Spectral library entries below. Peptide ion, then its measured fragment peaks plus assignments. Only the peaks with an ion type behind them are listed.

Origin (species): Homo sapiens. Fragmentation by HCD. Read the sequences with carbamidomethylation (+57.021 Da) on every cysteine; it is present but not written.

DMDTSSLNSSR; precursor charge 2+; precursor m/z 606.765
```
- 171.077/65 (int(TS-H2O))
- 175.119/7 (y1+)
- 189.088/6 (int(TS))
- 199.072/6 (int(DT-H2O))
- 217.083/18 (int(DT))
- 219.080/100 (a2+)
- 229.065/5 (b2-H2O+)
- 247.075/36 (b2+)
- 262.152/6 (y2+)
- 330.113/2 (int(MDT-H2O))
- 344.092/4 (b3-H2O+)
- 348.123/2 (int(MDT))
- 349.184/12 (y3+)
- 362.103/21 (b3+)
- 366.687/2 (y7-H2O++)
- 445.137/6 (b4-H2O+)
- 446.202/5 (y4-NH3+)
- 463.151/12 (b4+)
- 463.227/33 (y4+)
- 474.725/7 (y9-H2O++)
- 532.173/4 (b5-H2O+)
- 576.311/22 (y5+)
- 597.755/2 (parent-H2O++)
- 619.203/1 (b6-H2O+)
- 646.318/2 (y6-NH3+)
- 663.343/62 (y6+)
- 732.364/4 (y7-H2O+)
- 733.354/4 (y7-NH3+)
- 750.376/85 (y7+)
- 851.423/67 (y8+)
- 948.442/20 (y9-H2O+)
- 949.433/12 (y9-NH3+)
- 966.451/100 (y9+)
```
Confidence: 99%